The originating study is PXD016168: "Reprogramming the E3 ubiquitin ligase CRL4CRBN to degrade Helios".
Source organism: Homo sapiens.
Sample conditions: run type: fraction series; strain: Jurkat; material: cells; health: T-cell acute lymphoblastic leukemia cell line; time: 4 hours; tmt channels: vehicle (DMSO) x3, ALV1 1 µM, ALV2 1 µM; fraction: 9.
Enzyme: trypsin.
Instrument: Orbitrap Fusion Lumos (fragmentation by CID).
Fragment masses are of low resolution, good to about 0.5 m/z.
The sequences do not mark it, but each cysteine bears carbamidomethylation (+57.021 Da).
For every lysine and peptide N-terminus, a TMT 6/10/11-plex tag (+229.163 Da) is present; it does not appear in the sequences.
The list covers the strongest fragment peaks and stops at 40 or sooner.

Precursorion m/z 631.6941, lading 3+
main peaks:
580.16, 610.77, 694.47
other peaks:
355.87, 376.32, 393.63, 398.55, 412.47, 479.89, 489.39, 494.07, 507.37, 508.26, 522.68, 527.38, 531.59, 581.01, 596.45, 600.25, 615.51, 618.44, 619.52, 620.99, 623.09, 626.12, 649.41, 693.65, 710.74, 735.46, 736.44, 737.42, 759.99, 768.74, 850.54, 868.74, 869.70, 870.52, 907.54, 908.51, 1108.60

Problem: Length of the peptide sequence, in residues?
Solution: Number of residues: 12.

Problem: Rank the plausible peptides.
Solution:
  RPLNIYGDVEMK | confident

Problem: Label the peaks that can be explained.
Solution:
355.87  b4^2+
376.32  y1
412.47  b5^2+
489.39  y2-18
494.07  b6^2+
507.37  y2
508.26  y2 isotope
580.16  b8^2+
596.45  b3
618.44  y3-18
626.12  p-18^3+
649.41  y9^2+
735.46  y4
850.54  y5
907.54  y6

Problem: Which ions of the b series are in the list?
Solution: b3, b4, b5, b6 and b8.